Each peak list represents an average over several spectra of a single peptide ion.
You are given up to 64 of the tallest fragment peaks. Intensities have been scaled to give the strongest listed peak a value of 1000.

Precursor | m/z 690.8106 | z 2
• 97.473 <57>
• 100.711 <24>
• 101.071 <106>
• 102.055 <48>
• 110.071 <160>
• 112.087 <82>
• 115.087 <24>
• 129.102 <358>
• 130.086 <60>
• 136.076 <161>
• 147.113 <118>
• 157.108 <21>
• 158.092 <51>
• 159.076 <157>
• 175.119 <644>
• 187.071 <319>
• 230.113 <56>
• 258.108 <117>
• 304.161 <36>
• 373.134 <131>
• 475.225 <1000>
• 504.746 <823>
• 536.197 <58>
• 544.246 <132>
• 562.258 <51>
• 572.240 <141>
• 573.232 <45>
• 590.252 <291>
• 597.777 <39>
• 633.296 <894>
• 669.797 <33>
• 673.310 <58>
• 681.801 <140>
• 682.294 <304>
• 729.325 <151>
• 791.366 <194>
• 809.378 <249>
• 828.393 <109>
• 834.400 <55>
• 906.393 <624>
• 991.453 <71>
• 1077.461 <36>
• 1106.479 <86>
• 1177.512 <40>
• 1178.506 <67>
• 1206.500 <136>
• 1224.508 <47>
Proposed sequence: DAADYVRDGNER [high, 99%]
Mods: none; Molecular formula: C55H85N19O23; Monoisotopic mass: 1379.6066 Da; From protein: Dihydroorotase (pyrC, P05020); Position in protein: 183-194; Order not fixed by the main ion series: V6-R7, G9-N10
Peak identities:
102.06,imm E
112.09,imm R-NH3
136.08,imm Y
157.11,y1-H2O
158.09,y1-NH3
159.08,a2
175.12,y1
187.07,b2
230.11,a3
258.11,b3
304.16,y2
373.13,b4
475.23,y4
504.75,y8^2
536.20,b5
562.26,y9^2
572.24,y5-H2O
590.25,y5
597.78,y10^2
633.30,y11^2
681.80,p-H2O^2
682.29,p-NH3^2
729.33,y6-NH3
791.37,b7
828.39,y7-NH3
906.39,b8
991.45,y8-NH3
1077.46,b10
1106.48,y9-NH3
1177.51,y10-NH3
1178.51,a11
1206.50,b11

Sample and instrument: Material from Escherichia coli was analysed. How were the ions fragmented? By HCD.